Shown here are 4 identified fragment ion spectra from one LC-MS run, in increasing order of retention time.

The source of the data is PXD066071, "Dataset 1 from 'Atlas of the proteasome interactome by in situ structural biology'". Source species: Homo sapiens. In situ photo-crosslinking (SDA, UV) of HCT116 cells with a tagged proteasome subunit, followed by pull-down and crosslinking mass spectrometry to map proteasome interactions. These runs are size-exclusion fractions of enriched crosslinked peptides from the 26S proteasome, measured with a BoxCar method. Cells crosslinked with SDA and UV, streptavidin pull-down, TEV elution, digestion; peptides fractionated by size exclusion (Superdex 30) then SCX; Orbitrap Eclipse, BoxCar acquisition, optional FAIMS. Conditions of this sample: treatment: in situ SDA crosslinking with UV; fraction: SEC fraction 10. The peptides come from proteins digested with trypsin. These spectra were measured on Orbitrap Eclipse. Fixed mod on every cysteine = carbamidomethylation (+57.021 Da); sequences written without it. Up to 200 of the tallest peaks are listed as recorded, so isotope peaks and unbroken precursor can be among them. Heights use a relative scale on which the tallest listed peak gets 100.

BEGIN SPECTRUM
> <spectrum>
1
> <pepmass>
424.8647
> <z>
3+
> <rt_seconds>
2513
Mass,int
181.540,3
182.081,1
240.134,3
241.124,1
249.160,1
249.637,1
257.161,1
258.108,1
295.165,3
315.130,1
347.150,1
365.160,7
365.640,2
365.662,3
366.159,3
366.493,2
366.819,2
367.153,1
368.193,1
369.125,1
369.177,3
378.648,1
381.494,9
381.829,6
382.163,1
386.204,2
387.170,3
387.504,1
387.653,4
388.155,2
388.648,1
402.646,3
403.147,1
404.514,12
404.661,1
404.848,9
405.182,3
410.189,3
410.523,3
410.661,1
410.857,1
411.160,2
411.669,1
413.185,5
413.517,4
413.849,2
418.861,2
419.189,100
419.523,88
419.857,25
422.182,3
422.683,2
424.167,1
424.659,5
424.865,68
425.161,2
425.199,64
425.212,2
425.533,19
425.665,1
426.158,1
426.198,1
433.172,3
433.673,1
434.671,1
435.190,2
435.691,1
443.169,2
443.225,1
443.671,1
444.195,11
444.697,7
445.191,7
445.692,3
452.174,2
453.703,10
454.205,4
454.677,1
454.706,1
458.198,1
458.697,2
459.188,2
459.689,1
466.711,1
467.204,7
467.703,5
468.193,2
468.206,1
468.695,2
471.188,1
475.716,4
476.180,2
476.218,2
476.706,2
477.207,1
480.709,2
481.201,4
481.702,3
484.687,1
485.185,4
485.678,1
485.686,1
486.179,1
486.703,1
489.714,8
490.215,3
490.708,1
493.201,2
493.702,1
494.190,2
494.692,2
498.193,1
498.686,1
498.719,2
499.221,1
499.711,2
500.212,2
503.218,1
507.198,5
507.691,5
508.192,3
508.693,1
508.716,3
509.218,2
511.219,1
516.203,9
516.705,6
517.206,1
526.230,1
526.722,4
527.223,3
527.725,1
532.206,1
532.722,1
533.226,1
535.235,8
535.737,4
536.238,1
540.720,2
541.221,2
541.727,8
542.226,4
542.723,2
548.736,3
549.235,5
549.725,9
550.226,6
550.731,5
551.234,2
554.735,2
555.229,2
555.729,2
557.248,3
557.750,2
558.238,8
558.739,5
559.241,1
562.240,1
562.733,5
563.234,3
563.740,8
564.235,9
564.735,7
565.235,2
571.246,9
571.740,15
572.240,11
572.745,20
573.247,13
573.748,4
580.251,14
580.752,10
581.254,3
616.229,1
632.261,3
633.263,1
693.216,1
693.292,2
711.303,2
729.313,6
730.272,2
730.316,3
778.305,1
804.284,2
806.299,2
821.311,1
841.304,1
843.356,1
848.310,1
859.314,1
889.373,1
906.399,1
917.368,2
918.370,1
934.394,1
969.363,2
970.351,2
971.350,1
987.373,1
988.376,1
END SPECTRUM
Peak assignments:
- 295.165: y2 +YL
- 632.261: y5 +E[Cation:Ca]GL
- 729.313: y6 +P
- 257.161: b2 +KQ
- 386.204: b3 +E
- 443.225: b4 +G
- 404.661: b7++ +TPE[Cation:Ca]
- 433.172: b8++ +G
- 489.714: b9++ +L
- 571.246: b10++ +Y
- 711.303: y6-H2O
- 240.134: b2-NH3
- 368.193: b3-H2O
- 369.177: b3-NH3
- 848.310: b8-NH3
- 480.709: b9-H2O++
- 481.201: b9-NH3++
- 562.240: b10-H2O++
- 562.733: b10-NH3++
- 418.861: precursor-H2O+++
- 419.189: precursor-NH3+++
- 424.865: precursor+++
- 315.130: internal QEG
- 419.523: precursor-NH3+++ 13C
- 419.857: precursor-NH3+++ 13C2
- 425.199: precursor+++ 13C
- 425.533: precursor+++ 13C2
- 433.673: b8++ 13C
- 481.702: b9-NH3++ 13C
- 490.215: b9++ 13C
- 563.234: b10-NH3++ 13C
- 633.263: y5 13C
- 730.316: y6 13C
Candidates:
- KQEGTPEGLYL with a calcium ion in place of two protons (+37.947 Da) (unlocalised), probability 0.90

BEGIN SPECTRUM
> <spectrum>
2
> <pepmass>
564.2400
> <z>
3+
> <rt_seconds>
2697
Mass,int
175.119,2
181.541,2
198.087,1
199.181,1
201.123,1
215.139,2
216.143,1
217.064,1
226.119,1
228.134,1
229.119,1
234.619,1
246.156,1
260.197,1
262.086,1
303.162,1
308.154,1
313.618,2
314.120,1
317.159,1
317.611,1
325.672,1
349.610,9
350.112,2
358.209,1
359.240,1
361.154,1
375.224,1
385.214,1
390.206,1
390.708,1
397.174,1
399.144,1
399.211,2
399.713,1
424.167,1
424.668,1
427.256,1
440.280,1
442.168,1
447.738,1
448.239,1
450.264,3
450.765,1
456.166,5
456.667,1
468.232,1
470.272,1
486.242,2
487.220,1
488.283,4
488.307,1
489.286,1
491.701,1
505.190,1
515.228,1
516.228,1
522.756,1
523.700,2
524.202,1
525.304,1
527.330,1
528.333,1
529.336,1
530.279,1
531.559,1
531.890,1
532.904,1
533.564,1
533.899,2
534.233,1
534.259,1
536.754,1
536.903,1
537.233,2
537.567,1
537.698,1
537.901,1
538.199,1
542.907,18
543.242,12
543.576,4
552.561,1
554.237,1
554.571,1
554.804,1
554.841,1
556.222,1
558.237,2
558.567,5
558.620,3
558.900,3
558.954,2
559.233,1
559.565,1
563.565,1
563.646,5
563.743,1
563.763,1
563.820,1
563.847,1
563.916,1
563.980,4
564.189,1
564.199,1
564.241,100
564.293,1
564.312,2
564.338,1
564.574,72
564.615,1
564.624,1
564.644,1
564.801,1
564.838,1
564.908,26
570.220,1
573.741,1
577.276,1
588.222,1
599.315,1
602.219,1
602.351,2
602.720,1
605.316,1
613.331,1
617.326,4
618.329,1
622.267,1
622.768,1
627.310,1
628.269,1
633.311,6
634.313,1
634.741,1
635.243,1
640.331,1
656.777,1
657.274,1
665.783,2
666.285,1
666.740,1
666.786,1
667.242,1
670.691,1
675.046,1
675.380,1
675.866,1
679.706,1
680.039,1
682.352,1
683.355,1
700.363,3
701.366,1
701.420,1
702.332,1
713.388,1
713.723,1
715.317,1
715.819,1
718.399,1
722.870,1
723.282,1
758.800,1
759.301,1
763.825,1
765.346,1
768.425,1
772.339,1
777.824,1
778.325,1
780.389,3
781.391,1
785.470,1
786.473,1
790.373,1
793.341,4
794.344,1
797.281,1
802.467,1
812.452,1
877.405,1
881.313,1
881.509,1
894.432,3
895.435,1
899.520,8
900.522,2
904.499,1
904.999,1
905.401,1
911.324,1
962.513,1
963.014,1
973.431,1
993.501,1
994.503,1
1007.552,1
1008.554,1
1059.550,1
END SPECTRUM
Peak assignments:
- 175.119: y1 +R
- 246.156: y2 +A
- 359.240: y3 +L
- 488.283: y4 +E
- 617.326: y5 +E
- 780.389: y6 +Y
- 894.432: y7 +N
- 993.501: y8 +V
- 573.741: y9++ +D[Cation:Ca]
- 622.267: y10++ +P
- 665.783: y11++ +S
- 715.317: y12++ +V
- 772.339: y13++ +N
- 515.228: y13+++
- 262.086: b2 +M[Oxidation]N
- 361.154: b3 +V
- 797.281: b7
- 911.324: b8 +N
- 470.272: y4-H2O
- 599.315: y5-H2O
- 877.405: y7-NH3
- 656.777: y11-H2O++
- 657.274: y11-NH3++
- 763.825: y13-NH3++
- 198.087: b2-CH4SO
- 542.907: precursor-CH4SO+++
- 558.237: precursor-H2O+++
- 558.567: precursor-NH3+++
- 564.241: precursor+++
- 489.286: y4 13C
- 543.242: precursor-CH4SO+++ 13C
- 543.576: precursor-CH4SO+++ 13C2
- 558.900: precursor-NH3+++ 13C
- 559.233: precursor-NH3+++ 13C2
- 559.565: precursor-NH3+++ 13C3
- 618.329: y5 13C
- 622.768: y10++ 13C
- 666.285: y11++ 13C
- 666.786: y11++ 13C2
- 715.819: y12++ 13C
- 781.391: y6 13C
- 895.435: y7 13C
- 994.503: y8 13C
Candidates:
- M[Oxidation]NVSPDVNYEELAR plus a calcium ion in place of two protons (+37.947 Da), site not determined, probability 0.90

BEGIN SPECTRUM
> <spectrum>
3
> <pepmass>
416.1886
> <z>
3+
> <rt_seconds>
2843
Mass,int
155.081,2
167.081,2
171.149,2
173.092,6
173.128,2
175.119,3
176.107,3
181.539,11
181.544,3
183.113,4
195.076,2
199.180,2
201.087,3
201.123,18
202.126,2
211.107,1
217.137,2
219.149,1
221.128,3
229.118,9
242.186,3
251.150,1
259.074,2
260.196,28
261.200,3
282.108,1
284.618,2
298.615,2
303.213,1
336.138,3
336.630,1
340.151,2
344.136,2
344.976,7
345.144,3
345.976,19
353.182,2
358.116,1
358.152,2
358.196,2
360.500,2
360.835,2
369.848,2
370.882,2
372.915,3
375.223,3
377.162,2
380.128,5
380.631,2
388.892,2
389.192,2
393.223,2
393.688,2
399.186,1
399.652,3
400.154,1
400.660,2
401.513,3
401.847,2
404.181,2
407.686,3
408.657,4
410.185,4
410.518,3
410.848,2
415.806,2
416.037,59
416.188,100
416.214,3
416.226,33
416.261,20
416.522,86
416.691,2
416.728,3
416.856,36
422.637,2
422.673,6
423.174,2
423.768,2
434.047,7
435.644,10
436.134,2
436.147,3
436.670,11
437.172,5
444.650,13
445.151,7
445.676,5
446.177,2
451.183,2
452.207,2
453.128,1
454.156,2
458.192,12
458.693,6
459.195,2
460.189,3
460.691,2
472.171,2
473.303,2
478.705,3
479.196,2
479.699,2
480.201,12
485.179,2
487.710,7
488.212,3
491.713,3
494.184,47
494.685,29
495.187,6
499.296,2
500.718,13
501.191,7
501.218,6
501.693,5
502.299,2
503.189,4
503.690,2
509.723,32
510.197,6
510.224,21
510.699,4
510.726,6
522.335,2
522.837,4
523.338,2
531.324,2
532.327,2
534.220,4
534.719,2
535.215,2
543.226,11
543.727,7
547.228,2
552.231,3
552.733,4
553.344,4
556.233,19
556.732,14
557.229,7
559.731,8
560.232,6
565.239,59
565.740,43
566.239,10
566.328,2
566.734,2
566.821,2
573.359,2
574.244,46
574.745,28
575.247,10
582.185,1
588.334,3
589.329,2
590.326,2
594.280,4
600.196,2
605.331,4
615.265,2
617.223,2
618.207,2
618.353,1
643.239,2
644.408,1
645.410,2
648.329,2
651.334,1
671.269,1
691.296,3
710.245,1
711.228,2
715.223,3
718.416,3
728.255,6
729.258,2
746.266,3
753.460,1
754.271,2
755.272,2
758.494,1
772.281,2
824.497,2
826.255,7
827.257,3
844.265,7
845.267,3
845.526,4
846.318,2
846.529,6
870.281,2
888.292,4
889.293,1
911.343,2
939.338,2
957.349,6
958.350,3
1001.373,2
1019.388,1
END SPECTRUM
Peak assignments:
- 260.196: y2 +IK
- 375.223: y3 +D
- 345.144: y5++ +FE[Cation:Ca]
- 460.189: y7++ +TE
- 509.723: y8++ +V
- 340.151: y8+++
- 574.244: y9++ +E
- 229.118: b2 +VE
- 242.186: y2-H2O
- 358.196: y3-NH3
- 671.269: y5-H2O
- 336.138: y5-H2O++
- 336.630: y5-NH3++
- 451.183: y7-H2O++
- 500.718: y8-H2O++
- 565.239: y9-H2O++
- 211.107: b2-H2O
- 201.123: a2
- 410.185: precursor-H2O+++
- 416.188: precursor+++
- 202.126: a2 13C
- 261.200: y2 13C
- 410.518: precursor-H2O+++ 13C
- 410.848: precursor-H2O+++ 13C2
- 460.691: y7++ 13C
- 501.218: y8-H2O++ 13C
- 510.224: y8++ 13C
- 510.726: y8++ 13C2
- 565.740: y9-H2O++ 13C
- 566.239: y9-H2O++ 13C2
- 574.745: y9++ 13C
- 575.247: y9++ 13C2
Candidates:
- VEVTEFEDIK + a calcium ion in place of two protons (+37.947 Da) (site open), probability 0.90

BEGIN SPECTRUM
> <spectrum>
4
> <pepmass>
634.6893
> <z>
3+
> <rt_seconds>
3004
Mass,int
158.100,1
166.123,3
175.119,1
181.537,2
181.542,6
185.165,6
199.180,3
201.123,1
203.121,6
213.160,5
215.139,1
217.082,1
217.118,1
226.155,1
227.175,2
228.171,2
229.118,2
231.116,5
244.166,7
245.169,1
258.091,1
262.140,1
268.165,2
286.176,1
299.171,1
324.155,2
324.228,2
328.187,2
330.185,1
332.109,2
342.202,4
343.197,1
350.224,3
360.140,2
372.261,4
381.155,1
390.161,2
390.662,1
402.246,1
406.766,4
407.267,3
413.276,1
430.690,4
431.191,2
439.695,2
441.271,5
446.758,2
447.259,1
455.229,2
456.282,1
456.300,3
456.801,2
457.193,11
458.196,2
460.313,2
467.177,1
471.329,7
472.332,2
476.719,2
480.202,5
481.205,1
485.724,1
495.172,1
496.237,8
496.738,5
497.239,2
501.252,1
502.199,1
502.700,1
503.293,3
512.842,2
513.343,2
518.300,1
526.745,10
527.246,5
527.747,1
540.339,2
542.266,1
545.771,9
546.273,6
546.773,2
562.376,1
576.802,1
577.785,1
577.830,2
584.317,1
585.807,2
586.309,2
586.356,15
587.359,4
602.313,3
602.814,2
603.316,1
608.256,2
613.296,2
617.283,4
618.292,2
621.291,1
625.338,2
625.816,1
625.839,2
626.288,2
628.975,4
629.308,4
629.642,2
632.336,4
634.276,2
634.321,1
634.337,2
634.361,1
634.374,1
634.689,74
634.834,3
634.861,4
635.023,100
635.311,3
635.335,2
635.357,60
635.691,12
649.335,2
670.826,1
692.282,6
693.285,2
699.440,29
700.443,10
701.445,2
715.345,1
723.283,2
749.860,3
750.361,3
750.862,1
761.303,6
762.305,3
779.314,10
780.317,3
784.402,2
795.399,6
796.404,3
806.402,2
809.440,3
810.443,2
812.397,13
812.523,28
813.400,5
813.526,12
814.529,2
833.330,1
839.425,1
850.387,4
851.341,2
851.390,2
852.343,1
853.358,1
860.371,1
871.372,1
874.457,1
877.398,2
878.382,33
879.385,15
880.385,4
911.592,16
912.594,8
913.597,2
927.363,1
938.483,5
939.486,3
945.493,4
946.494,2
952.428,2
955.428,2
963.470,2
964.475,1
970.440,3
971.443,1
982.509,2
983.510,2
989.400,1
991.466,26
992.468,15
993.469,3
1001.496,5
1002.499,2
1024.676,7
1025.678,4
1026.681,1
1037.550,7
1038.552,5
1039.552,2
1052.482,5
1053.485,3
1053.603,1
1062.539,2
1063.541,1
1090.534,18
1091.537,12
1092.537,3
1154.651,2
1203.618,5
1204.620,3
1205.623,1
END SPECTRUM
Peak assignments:
- 244.166: y2 +PK
- 372.261: y3 +K
- 471.329: y4 +V
- 586.356: y5 +D
- 699.440: y6 +I
- 350.224: y6++
- 812.523: y7 +I
- 406.766: y7++
- 911.592: y8 +V
- 456.300: y8++
- 1024.676: y9 +L
- 512.842: y9++
- 562.376: y10++ +V
- 480.202: b3 +RYC
- 692.282: b5 +PN[Deamidated]
- 779.314: b6 +S
- 390.161: b6++
- 878.382: b7 +V
- 439.695: b7++
- 991.466: b8 +L
- 496.237: b8++
- 1090.534: b9 +V
- 545.771: b9++
- 1203.618: b10 +I
- 602.313: b10++
- 226.155: y2-H2O
- 761.303: b6-H2O
- 381.155: b6-H2O++
- 860.371: b7-H2O
- 430.690: b7-H2O++
- 850.387: a7
- 963.470: a8
- 1062.539: a9
- 634.689: precursor+++
- 185.165: internal VL-CO
- 199.180: internal II-CO
- 201.123: internal ID-CO
- 213.160: internal VL
- 227.175: internal II
- 228.171: internal VK
- 229.118: internal ID
- 258.091: internal CP
- 328.187: internal IDV
- 342.202: internal IID
- 343.197: internal DVK
- 441.271: internal VIID
- 456.282: internal IDVK
- 245.169: y2 13C
- 390.662: b6++ 13C
- 407.267: y7++ 13C
- 431.191: b7-H2O++ 13C
- 456.801: y8++ 13C
- 472.332: y4 13C
- 481.205: b3 13C
- 496.738: b8++ 13C
- 497.239: b8++ 13C2
- 513.343: y9++ 13C
- 546.273: b9++ 13C
- 546.773: b9++ 13C2
- 587.359: y5 13C
- 602.814: b10++ 13C
- 603.316: b10++ 13C2
- 635.023: precursor+++ 13C
- 635.357: precursor+++ 13C2
- 635.691: precursor+++ 13C3
- 693.285: b5 13C
- 700.443: y6 13C
- 701.445: y6 13C2
- 762.305: b6-H2O 13C
- 780.317: b6 13C
- 813.526: y7 13C
- 814.529: y7 13C2
- 851.390: a7 13C
- 879.385: b7 13C
- 880.385: b7 13C2
- 912.594: y8 13C
- 913.597: y8 13C2
- 964.475: a8 13C
- 992.468: b8 13C
- 993.469: b8 13C2
- 1025.678: y9 13C
- 1026.681: y9 13C2
- 1063.541: a9 13C
- 1091.537: b9 13C
- 1092.537: b9 13C2
- 1204.620: b10 13C
- 1205.623: b10 13C2
Candidates:
- RYCPN[Deamidated]SVLVIIDVKPK, probability 0.98